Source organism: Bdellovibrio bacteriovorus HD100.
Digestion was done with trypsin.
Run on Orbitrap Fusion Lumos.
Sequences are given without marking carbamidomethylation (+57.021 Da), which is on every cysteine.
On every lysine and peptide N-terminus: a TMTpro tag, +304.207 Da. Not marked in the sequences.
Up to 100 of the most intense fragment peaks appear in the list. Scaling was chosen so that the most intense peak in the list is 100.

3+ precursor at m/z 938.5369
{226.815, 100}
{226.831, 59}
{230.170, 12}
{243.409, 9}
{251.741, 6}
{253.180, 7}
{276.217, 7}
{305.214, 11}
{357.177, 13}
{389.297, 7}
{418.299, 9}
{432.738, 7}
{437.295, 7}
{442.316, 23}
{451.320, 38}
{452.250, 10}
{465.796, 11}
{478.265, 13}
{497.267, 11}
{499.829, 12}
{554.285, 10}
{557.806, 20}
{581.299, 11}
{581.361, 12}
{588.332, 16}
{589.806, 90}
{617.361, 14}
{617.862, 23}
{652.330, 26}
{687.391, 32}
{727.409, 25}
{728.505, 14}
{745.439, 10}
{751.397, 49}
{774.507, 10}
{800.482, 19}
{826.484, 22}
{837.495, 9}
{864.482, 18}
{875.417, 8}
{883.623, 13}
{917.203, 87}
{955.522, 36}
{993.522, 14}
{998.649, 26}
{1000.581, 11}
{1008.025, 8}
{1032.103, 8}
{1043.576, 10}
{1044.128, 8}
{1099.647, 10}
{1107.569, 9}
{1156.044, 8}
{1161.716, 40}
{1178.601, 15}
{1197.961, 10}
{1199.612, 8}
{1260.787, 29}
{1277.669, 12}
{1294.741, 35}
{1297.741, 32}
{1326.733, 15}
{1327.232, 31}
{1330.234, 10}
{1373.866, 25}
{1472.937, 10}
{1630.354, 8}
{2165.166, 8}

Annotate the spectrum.
451.320 is y1, 883.623 is y2, 442.316 is y2++, 998.649 is y3, 499.829 is y3++, 1161.716 is y4, 581.361 is y4++, 1260.787 is y5, 1373.866 is y6, 1472.937 is y7, 1032.103 is y12++, 452.250 is b1, 581.299 is b2, 652.330 is b3, 751.397 is b4, 864.482 is b5, 993.522 is b6, 1107.569 is b7, 1178.601 is b8, 588.332 is b3-CH4SO, 800.482 is b5-CH4SO, 1043.576 is b7-CH4SO, 1277.669 is b9-CH4SO, 917.203 is parent-CH4SO+++, 357.177 is internal LEN, 305.214 is tag ion

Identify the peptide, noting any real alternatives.
M(+15.99)EAVLENAYVLVYDKK
Conf.: secure, 99%
Close rivals: none in contention

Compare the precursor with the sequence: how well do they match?
Theoretical m/z 938.5362; mass error +0.8 ppm.

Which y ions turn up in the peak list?
y1, y2, y3, y4, y5, y6, y7 and y12.

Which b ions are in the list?
b1, b2, b3, b4, b5, b6, b7 and b8.

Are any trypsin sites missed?
1 missed: after K15.